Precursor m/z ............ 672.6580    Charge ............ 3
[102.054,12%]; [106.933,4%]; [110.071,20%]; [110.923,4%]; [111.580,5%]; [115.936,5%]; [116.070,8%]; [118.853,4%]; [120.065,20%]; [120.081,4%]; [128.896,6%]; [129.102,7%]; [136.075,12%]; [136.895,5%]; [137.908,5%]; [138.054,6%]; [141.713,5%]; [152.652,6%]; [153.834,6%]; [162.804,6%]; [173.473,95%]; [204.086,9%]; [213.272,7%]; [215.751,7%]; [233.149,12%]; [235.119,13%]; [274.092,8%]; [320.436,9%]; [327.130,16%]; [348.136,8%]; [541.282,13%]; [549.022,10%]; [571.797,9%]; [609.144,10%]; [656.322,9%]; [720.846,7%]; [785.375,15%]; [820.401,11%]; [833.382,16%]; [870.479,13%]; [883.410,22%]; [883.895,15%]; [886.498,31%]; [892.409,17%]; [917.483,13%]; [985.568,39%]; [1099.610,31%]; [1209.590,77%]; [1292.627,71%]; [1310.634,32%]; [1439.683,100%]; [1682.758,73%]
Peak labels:
120.065	y1
233.149	y2
235.119	b2
917.483	b9
1209.590	b11
1310.634	b12
1439.683	b13
1682.758	b15
892.409	b16(2+)
102.054	y1-H2O
1292.627	b12-H2O
883.410	b16-H2O(2+)
883.895	b16-NH3(2+)
110.071	imm(H)
136.075	imm(Y)
Likeliest peptide: HPKPALDTGYETEQDTIT (90%)
Monoisotopic mass: 2014.9484 Da
Bonds covered: 8 of 17
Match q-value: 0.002
Protein: Semaphorin-4D (SEMA4D, Q92854)
Location: 806-823
Precursor neutral mass: 2014.952 Da
Stretches of unproven order: H1-P2, K3-G9, Y10-E11, Q14-D15

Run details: Sample: Homo sapiens. Sample conditions: material: B lymphoblastoid cells (EBV-transformed), HLA-DQ8 immunopurified peptides; extract: anti-HLA-DQ immunoaffinity, acid elution. Which protease was used? None; the peptides were measured undigested. Acquired on Orbitrap Fusion.